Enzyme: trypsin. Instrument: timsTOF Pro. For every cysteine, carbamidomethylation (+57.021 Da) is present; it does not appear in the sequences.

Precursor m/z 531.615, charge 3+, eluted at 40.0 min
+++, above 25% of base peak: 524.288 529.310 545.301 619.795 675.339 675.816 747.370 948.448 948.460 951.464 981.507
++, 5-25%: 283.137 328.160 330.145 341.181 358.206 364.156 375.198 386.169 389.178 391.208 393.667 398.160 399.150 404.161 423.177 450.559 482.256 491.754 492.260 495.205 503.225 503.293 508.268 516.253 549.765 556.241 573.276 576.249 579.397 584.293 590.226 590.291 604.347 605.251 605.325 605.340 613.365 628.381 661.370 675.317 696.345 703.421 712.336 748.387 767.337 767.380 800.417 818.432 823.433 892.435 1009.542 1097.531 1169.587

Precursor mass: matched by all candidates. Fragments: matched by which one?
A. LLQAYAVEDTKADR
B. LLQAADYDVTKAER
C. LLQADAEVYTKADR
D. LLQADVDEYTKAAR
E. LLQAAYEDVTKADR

B fits best. Counting the matched b and y ions gives 2 for A, 8 for B, 3 for C, 2 for D and 2 for E.

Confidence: 99%
Ions assigned: 375.198 = y3, 503.293 = y4, 604.347 = y5, 703.421 = y6, 818.432 = y7, 981.507 = y8, 584.293 = y10++, 619.795 = y11++, 800.417 = y7-H2O, 482.256 = y8-H2O++, 675.317 = y12-NH3++